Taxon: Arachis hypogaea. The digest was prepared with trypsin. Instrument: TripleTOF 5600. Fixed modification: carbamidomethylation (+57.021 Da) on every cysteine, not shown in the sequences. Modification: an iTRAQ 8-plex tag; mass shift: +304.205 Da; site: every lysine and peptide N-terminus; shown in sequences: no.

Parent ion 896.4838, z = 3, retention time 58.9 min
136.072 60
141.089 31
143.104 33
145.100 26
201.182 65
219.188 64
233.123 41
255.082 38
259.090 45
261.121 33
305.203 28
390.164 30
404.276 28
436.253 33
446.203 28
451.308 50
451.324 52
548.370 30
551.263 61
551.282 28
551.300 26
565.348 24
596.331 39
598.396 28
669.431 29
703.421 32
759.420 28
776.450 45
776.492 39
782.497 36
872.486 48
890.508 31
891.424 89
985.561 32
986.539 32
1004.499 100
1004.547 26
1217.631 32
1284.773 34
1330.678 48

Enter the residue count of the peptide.
Residues: 17.

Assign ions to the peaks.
{"451.324": "y1", "598.396": "y2", "669.431": "y3", "782.497": "y4", "1284.773": "y8", "596.331": "b2", "872.486": "b4", "985.561": "b5", "890.508": "prec-H2O+++"}

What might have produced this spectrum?
YQYLLFAAEPYEIIAFK
P(correct): 99%

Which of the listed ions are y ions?
y1, y2, y3, y4 and y8.

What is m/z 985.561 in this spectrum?
The ion b5 gives the peak at m/z 985.561; it corresponds to the first 5 residues (YQYLL), charge 1+.

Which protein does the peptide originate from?
Matrin-type domain-containing protein (Ahy_A10g047234, A0A445B1Y4), residues 284 to 300; the same sequence is also encoded elsewhere (other genes: 1).

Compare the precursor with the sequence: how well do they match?
We calculate m/z 896.5030, so the error is -21.4 ppm.